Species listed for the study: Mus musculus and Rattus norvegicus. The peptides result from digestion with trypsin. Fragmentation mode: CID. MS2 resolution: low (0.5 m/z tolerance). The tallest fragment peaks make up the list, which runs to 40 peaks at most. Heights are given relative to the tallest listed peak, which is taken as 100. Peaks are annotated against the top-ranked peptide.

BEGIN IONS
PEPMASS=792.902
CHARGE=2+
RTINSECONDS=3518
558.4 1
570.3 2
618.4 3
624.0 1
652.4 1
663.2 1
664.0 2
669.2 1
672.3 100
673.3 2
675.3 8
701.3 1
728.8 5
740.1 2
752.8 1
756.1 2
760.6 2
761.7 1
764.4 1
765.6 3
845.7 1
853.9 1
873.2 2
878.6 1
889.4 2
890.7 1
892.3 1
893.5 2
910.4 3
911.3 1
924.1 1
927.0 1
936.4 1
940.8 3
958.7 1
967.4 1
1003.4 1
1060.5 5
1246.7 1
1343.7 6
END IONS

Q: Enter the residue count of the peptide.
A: Residues: 16.

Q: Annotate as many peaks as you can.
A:
672.3  y13^2+
675.3  y7
1343.7  y13
1060.5  y11
728.8  y14^2+
910.4  b9
618.4  y6
911.3  b9 13C

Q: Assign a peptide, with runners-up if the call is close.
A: GAIPWGNDVGPLSSSK - confident, 99%

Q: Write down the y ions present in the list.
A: y6, y7, y11, y13 and y14.

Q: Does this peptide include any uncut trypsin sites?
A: No site was missed.

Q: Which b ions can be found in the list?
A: b9.

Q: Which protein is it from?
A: Arf-GAP with SH3 domain, ANK repeat and PH domain-containing protein 1 (Asap1, Q9QWY8, Mus musculus), residues 868 to 883.